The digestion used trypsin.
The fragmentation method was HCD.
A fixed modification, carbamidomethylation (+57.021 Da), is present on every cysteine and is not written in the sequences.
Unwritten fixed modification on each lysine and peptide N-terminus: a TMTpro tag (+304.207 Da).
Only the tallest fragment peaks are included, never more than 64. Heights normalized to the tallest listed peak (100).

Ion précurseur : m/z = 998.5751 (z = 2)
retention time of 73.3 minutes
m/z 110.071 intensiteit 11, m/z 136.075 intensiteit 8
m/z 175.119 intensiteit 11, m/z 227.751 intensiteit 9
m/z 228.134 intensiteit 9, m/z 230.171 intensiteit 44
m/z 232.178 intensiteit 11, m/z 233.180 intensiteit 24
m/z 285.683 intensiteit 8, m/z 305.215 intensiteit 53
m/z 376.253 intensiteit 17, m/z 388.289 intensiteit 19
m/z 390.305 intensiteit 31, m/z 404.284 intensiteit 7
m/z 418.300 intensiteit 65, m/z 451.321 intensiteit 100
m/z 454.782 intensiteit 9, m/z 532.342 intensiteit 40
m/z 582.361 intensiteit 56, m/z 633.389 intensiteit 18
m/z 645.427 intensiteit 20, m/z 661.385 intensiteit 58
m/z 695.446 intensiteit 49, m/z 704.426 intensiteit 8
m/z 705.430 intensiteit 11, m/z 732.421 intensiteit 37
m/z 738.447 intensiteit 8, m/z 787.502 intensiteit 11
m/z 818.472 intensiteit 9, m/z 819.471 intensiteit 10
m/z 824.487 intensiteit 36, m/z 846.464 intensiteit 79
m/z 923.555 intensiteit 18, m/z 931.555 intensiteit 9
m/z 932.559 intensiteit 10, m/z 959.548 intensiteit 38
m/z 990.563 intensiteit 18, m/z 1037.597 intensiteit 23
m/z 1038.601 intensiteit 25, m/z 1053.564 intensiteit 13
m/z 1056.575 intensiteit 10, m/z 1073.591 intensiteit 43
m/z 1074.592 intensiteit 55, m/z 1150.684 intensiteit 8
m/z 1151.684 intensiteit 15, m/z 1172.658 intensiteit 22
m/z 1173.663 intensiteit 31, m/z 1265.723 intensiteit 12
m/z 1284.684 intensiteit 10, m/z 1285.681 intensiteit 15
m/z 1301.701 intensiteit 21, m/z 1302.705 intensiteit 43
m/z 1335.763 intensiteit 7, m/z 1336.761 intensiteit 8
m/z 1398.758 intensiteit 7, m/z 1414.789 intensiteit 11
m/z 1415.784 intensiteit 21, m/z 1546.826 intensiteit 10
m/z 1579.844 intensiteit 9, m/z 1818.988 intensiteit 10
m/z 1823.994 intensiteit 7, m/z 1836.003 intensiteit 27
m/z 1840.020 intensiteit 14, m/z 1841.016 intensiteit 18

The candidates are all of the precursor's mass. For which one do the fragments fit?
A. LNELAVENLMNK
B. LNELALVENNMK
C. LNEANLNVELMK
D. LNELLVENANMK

Option C: LNEANLNVELMK. Ion matches (b and y): 5 for A, 7 for B, 18 for C and 7 for D.

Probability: 0.99
Fragment matches: {"y1": 451.32, "y2": 582.36, "y3": 695.45, "y4": 824.49, "y5": 923.56, "y6": 1037.60, "y7": 1150.68, "y9": 1335.76, "b1": 418.30, "b2": 532.34, "b3": 661.39, "b4": 732.42, "b5": 846.46, "b6": 959.55, "b7": 1073.59, "b8": 1172.66, "b9": 1301.70, "b10": 1414.79, "b7-NH3": 1056.58, "b9-NH3": 1284.68, "a1": 390.31, "a3": 633.39, "a4": 704.43, "a5": 818.47, "a6": 931.56, "internal-NL": 228.13, "tag ion": 305.22, "a5 isotope": 819.47, "a6 isotope": 932.56, "y6 isotope": 1038.60, "b7 isotope": 1074.59, "b8 isotope": 1173.66, "b9-NH3 isotope": 1285.68, "y9 isotope": 1336.76}